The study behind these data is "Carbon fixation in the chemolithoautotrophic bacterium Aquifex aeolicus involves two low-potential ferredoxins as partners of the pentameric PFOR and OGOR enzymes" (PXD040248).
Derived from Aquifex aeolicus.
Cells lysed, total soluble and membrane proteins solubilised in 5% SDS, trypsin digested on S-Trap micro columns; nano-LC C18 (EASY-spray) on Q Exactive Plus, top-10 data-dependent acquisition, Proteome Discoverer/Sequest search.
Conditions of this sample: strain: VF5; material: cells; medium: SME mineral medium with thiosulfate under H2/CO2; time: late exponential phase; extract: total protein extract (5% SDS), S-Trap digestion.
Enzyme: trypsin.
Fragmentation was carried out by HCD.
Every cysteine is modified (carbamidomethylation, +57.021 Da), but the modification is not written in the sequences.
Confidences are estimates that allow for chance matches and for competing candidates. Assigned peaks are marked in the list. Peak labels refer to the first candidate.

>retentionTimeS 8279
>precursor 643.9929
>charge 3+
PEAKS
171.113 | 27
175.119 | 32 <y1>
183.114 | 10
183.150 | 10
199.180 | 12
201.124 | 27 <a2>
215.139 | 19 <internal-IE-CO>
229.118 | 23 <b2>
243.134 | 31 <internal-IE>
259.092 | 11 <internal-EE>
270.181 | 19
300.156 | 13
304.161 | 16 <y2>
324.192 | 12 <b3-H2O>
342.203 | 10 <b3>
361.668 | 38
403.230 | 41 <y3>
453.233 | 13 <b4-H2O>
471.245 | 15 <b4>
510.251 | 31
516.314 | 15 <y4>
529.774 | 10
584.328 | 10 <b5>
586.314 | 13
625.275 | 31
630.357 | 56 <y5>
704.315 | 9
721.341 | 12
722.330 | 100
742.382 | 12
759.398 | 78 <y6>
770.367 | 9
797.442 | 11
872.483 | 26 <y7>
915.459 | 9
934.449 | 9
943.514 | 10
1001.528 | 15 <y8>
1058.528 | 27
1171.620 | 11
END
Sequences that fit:
1. EVIELSEEEIENIVER, probability 99%
Formula: C82H136N20O33; Theoretical neutral mass: 1928.9579 Da; Precursor error: -0.5 ppm; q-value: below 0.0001; From protein: Coproporphyrinogen III oxidase (hemG, O67814); Species: Aquifex aeolicus; Measured neutral mass: 1928.957 Da; Order not fixed by the main ion series: E1-V2, S6-E8